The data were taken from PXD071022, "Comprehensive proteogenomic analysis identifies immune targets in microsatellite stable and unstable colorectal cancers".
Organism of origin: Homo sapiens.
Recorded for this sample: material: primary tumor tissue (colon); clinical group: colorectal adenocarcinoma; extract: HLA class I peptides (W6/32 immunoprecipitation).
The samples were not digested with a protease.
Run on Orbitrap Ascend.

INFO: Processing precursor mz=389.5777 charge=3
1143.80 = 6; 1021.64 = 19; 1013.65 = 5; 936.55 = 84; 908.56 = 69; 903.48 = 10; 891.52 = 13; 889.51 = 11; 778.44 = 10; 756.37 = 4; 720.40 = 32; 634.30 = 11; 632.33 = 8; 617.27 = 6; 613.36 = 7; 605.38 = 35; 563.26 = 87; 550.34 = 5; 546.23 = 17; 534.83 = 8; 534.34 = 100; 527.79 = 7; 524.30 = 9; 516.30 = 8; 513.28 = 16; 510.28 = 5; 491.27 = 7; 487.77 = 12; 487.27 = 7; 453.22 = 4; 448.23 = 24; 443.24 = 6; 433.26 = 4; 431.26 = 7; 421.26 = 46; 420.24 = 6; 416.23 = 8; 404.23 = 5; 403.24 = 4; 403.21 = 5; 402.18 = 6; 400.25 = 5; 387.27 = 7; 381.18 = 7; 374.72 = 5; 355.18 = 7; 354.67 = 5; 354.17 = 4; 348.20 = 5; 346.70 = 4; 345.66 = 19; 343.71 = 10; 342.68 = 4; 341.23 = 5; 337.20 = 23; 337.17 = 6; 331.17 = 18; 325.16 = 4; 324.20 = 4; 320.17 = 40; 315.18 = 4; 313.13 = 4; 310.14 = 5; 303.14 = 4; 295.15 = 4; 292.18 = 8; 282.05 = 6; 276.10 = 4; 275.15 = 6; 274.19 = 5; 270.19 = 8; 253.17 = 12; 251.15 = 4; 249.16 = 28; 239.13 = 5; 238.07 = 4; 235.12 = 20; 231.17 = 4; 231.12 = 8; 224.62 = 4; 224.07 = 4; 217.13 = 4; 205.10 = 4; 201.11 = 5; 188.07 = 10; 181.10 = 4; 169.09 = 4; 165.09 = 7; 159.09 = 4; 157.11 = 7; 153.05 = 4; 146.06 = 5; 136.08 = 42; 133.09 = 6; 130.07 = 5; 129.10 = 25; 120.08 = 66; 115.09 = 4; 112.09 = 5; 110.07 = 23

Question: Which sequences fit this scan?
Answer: RYLPRLHLV
Confidence: almost certain, 99%
Other contenders: none found

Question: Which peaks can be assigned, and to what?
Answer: y2 at 231.17, b2 at 320.17, b3 at 433.26, b3^2+ at 217.13, b5^2+ at 343.71, b6^2+ at 400.25, b7 at 936.55, b2-17 at 303.14, b3-17 at 416.23, b4-17 at 513.28, a2 at 292.18, a7 at 908.56, Imm-H at 110.07, Imm-R-17 at 112.09, Imm-Y at 136.08
Likely interfering peptide: RYQDAIRVF, charge 3, m/z 389.88; its peaks: y3 at 421.26, b3 at 448.23, y4 at 534.34, b4 at 563.26, y5 at 605.38, b5 at 634.30, y6 at 720.40, b7 at 903.48